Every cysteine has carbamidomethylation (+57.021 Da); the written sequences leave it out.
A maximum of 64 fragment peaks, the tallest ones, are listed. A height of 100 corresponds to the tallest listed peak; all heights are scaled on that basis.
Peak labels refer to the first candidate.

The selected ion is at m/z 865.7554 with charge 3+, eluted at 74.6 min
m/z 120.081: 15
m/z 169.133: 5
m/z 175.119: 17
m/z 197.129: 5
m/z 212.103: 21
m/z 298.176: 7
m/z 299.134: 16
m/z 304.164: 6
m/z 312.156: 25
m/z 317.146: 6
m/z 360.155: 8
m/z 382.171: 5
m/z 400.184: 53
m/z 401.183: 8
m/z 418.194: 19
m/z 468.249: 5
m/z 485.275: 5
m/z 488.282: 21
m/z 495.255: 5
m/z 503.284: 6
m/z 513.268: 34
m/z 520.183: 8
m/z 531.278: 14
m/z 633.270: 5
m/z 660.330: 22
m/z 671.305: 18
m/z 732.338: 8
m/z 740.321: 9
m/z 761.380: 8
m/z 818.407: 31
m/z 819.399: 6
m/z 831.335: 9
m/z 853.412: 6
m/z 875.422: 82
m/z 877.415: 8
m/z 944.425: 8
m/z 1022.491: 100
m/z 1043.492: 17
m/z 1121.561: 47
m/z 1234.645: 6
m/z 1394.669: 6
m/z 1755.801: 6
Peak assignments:
175.119 → y1
304.164 → y2
488.282 → y4
660.330 → y6
761.380 → y7
818.407 → y8
875.422 → y9
1022.491 → y10
1121.561 → y11
1234.645 → y12
1394.669 → y13
877.415 → y16 2+
317.146 → b3
418.194 → b4
531.278 → b5
299.134 → b3-H2O
400.184 → b4-H2O
513.268 → b5-H2O
503.284 → a5
169.133 → int(PV-CO)
197.129 → int(PV)
312.156 → int(PVD)
360.155 → int(DPF)
520.183 → int(PFDC)
633.270 → int(PFDCI)
671.305 → int(PVDPFD)
732.338 → int(PFDCIV)
120.081 → Imm-F
Sequence: TSQTIPVDPFDCIVFGGTGDLAER (99%)
Theoretical neutral mass: 2594.2323 Da | Precursor error: +4.7 ppm | Bond coverage: 15 of 23 | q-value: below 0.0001 | Taxon: Brucella abortus | Precursor neutral mass: 2594.244 Da | Order not fixed by the main ion series: T1-Q3, P6-D8, P9-D11, G19-D20, L21-A22

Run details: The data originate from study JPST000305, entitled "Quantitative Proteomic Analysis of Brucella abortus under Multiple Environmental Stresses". Taxon: Brucella abortus. Conditions of this sample: strain: 104-M; material: cells. Digestion: trypsin. What were the spectra measured on? Q Exactive.